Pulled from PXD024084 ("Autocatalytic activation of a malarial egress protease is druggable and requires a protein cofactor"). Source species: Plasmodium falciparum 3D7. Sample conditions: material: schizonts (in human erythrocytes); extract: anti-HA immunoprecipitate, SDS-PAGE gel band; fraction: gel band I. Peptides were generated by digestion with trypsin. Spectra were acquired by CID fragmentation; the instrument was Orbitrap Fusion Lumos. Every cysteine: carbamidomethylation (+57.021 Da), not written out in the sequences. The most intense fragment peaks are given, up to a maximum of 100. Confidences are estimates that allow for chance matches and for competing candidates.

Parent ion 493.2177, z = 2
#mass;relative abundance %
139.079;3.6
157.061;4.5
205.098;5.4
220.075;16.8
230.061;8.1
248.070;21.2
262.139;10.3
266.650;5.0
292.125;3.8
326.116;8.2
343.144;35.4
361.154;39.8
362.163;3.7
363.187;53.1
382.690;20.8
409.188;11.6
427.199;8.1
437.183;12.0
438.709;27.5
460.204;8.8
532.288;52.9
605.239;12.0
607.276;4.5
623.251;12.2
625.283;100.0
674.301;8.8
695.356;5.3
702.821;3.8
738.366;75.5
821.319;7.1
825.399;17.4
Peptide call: CSLFDTDK (prob. 99%)
Modifications: only the fixed ones; Calculated monoisotopic mass: 984.4222 Da; Error: -1.4 ppm; Share of listed intensity explained: 70%; Backbone bonds with an ion: 5 of 7; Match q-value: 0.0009; Protein: Merozoite surface protein MSA180 (PF3D7_1014100, Q8IJQ4); Residues: 1191-1198; Observed mass: 984.421 Da; Peptide ends: one end was not made by the enzyme
Matched peaks:
y2: 262.139
y3: 363.187
y5: 625.283
y6: 738.366
y7: 825.399
b2: 248.070
b3: 361.154
b5: 623.251
y4-H2O: 460.204
y5-H2O: 607.276
b2-H2O: 230.061
b3-H2O: 343.144
b5-H2O: 605.239
b7-H2O: 821.319
a2: 220.075